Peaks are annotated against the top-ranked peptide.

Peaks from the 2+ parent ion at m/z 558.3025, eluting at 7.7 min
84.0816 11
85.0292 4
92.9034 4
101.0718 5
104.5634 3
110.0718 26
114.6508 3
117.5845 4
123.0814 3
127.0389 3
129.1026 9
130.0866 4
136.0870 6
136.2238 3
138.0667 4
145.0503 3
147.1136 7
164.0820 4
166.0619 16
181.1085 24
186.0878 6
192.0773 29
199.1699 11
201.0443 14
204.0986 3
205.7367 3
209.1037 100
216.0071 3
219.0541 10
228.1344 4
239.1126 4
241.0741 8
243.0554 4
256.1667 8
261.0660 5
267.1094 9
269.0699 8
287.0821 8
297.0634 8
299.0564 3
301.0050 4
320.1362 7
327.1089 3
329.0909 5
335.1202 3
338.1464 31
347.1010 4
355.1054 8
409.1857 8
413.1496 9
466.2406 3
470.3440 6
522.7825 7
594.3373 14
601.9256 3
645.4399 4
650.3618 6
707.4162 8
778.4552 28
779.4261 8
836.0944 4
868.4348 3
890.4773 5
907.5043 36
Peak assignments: 147.1136 (y1), 594.3373 (y5), 707.4162 (y6), 778.4552 (y7), 907.5043 (y8), 522.7825 (y9++), 209.1037 (b2), 338.1464 (b3), 409.1857 (b4), 129.1026 (y1-H2O), 130.0866 (y1-NH3), 890.4773 (y8-NH3), 320.1362 (b3-H2O), 181.1085 (a2), 239.1126 (internal HE-CO), 267.1094 (internal HE), 84.0816 (imm(K-NH3)), 110.0718 (imm(H))
Interpretation: AHEALGSRFK
How sure: very strong, 99%
Other possibilities: none
Mods: none
Chemical formula: C49H78N16O14
Calculated monoisotopic mass: 1114.5883 Da
Precursor mass error: +1.9 ppm
Share of listed intensity explained: 55%
Backbone bonds with an ion: 6 of 9
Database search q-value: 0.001
Protein: ATP-citrate lyase, beta subunit (aclB, A0A0K2G827)
Location: 51-60
Taxon: Nitrospira moscoviensis
Neutral mass: 1114.590 Da
Order not fixed by the main ion series: G6-F9

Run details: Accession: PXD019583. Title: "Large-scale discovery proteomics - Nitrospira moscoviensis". Organism(s): Nitrospira moscoviensis. The sample: strain: M-1; genome: NZ_CP011801.1; material: cells; medium: NOB mineral salts medium with nitrite; setting: membrane bioreactor, steady state; extract: membrane protein fraction (DDM solubilised). Enzyme: trypsin. Instrument | Q Exactive.